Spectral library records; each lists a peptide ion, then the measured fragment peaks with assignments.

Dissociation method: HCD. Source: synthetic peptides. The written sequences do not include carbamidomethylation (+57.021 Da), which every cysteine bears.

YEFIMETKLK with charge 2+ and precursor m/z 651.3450
102.055 : 22 Imm-E; 119.049 : 17
120.081 : 199 Imm-F; 129.102 : 241 y1-H2O
130.086 : 70 y1-NH3; 136.076 : 659 Imm-Y
147.113 : 130 y1; 175.120 : 64
178.221 : 17; 199.181 : 32
201.124 : 16; 202.086 : 70
211.143 : 14; 212.139 : 17 TK-H2O internal
217.136 : 15 IM-CO internal; 228.133 : 18
230.150 : 126 TK internal; 233.165 : 237 FI-CO internal
242.186 : 16 y2-H2O; 245.130 : 39 IM internal
247.109 : 29; 249.123 : 48 EF-CO internal
249.159 : 19; 260.197 : 89 y2
261.090 : 44 ME internal; 261.159 : 88 FI internal
265.118 : 857 a2; 273.122 : 17
277.118 : 44 EF internal; 277.153 : 18
283.145 : 17; 293.113 : 999 b2
311.103 : 20; 339.240 : 46
341.179 : 25 ETK-H2O internal; 359.192 : 25 ETK internal
362.139 : 47 MET internal; 374.175 : 22 IME internal
388.292 : 89 y3; 390.202 : 35 EFI internal
392.199 : 16 FIM internal; 395.157 : 22
410.174 : 37; 440.181 : 309 b3
454.268 : 29; 471.328 : 18 y4-H2O
472.219 : 22; 472.282 : 23
475.227 : 40; 489.341 : 175 y4
490.232 : 53 METK internal; 505.290 : 94 y8²⁺
521.246 : 43 EFIM internal; 525.271 : 52 a4
553.265 : 25 b4; 560.802 : 36 y9-H2O²⁺
569.816 : 39 y9²⁺; 585.307 : 41
595.290 : 16; 597.821 : 15
600.367 : 35 y5-H2O; 603.035 : 19
603.315 : 107; 618.384 : 178 y5
618.831 : 18; 619.813 : 14
620.307 : 14; 620.804 : 88
622.290 : 54; 623.302 : 17
633.333 : 37; 641.802 : 31
642.313 : 18; 642.827 : 32 precursor-NH3²⁺
661.293 : 16; 698.401 : 15
713.374 : 14; 716.410 : 56
717.398 : 24; 731.410 : 27 y6-H2O
749.423 : 786 y6; 836.459 : 16
845.463 : 43; 846.448 : 15
862.507 : 412 y7; 863.493 : 202
864.472 : 42; 912.453 : 15
930.927 : 15; 974.501 : 18
975.458 : 14; 991.574 : 31 y8-H2O
992.533 : 30; 1009.576 : 640 y8
1028.459 : 19; 1074.568 : 31
1075.599 : 14; 1120.616 : 17 y9-H2O
1138.610 : 101 y9; 1155.562 : 22
Reliability: 99%

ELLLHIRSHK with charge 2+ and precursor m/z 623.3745
110.071 : 231 Imm-H; 112.087 : 58 Imm-R-NH3
129.065 : 58; 129.102 : 630 y1-H2O
130.087 : 237 y1-NH3; 136.075 : 57
147.113 : 513 y1; 159.091 : 67
175.119 : 217; 197.128 : 53
204.133 : 67; 215.139 : 392 a2
219.088 : 57; 225.123 : 96 b2-H2O
236.754 : 56; 237.098 : 55
240.096 : 162; 243.134 : 713 b2
247.081 : 145; 253.093 : 64
303.216 : 57; 338.206 : 68 b3-H2O
341.055 : 54; 356.218 : 365 b3
362.107 : 76; 364.234 : 58 LLH internal
368.158 : 60; 371.205 : 76 y3
380.220 : 83 y6-H2O²⁺; 389.225 : 274 y6²⁺
405.146 : 70; 434.231 : 67
436.764 : 62 y7-H2O²⁺; 445.771 : 273 y7²⁺
458.309 : 91; 466.280 : 56
493.302 : 62 y8-H2O²⁺; 493.809 : 71
495.260 : 64; 502.310 : 386 y8²⁺
512.298 : 56; 520.745 : 61
527.309 : 306 y4; 536.326 : 125
539.236 : 68; 539.774 : 56
546.254 : 61; 550.324 : 250 b9²⁺
551.273 : 94; 558.862 : 216 y9²⁺
559.330 : 348; 560.270 : 930
582.795 : 67; 588.350 : 110 b5-H2O
590.312 : 57; 590.809 : 665
594.330 : 103; 594.806 : 99
595.772 : 56; 602.303 : 55
605.864 : 92; 606.358 : 170 b5
608.784 : 66; 613.805 : 77
614.377 : 715 precursor-H2O²⁺; 614.771 : 999
614.886 : 486; 615.288 : 74
626.277 : 59; 640.389 : 409 y5
649.354 : 91; 659.389 : 114
663.353 : 56; 719.438 : 70 b6
741.396 : 108; 759.431 : 59 y6-H2O
760.421 : 66 y6-NH3; 762.443 : 86
777.448 : 870 y6; 788.031 : 60
788.430 : 114; 842.451 : 160
859.460 : 117; 860.447 : 73
867.447 : 253; 890.534 : 365 y7
896.361 : 60; 928.399 : 68
962.571 : 61 b8; 982.473 : 191
986.537 : 77; 987.531 : 108
1003.617 : 183 y8; 1004.602 : 87
1072.471 : 61; 1082.428 : 64
1099.626 : 140 b9; 1100.667 : 68
1117.633 : 177; 1118.651 : 63
Reliability: 99%

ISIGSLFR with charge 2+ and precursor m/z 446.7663
112.087 : 25 Imm-R-NH3; 115.087 : 12
116.071 : 13; 120.081 : 70 Imm-F
125.107 : 17; 128.107 : 22
143.118 : 10 IG-CO internal; 155.118 : 25
157.109 : 12 y1-H2O; 158.092 : 71 y1-NH3
171.113 : 30 IG internal; 173.129 : 553 a2
175.119 : 295 y1; 183.113 : 62 b2-H2O
190.098 : 56; 201.123 : 281 b2
212.139 : 13; 233.165 : 32 LF-CO internal
240.134 : 130 SIG-H2O internal; 258.145 : 152 SIG internal
261.159 : 32 LF internal; 262.154 : 21
280.165 : 12; 296.197 : 16 b3-H2O
305.161 : 268 y2-NH3; 309.154 : 13
322.187 : 65 y2; 325.223 : 15
327.166 : 50; 343.234 : 23 a4
345.177 : 41 SIGS internal; 353.217 : 18 b4-H2O
360.192 : 13; 371.229 : 11 b4
377.216 : 26; 387.202 : 13
405.213 : 36 GSLF internal; 412.256 : 13
418.244 : 68 y3-NH3; 422.236 : 20
430.268 : 16 a5; 435.272 : 59 y3
440.250 : 35 b5-H2O; 458.258 : 14 b5
487.269 : 11; 504.292 : 12 y4-H2O
505.277 : 21 y4-NH3; 522.304 : 142 y4
544.288 : 20; 561.313 : 77 y5-H2O
562.302 : 79 y5-NH3; 579.325 : 999 y5
674.400 : 29 y6-H2O; 675.385 : 39 y6-NH3
692.409 : 565 y6; 744.404 : 17
745.395 : 11; 749.430 : 20
761.432 : 84 y7-H2O; 762.425 : 63
763.418 : 11; 779.441 : 919 y7
789.428 : 29
Reliability: 99%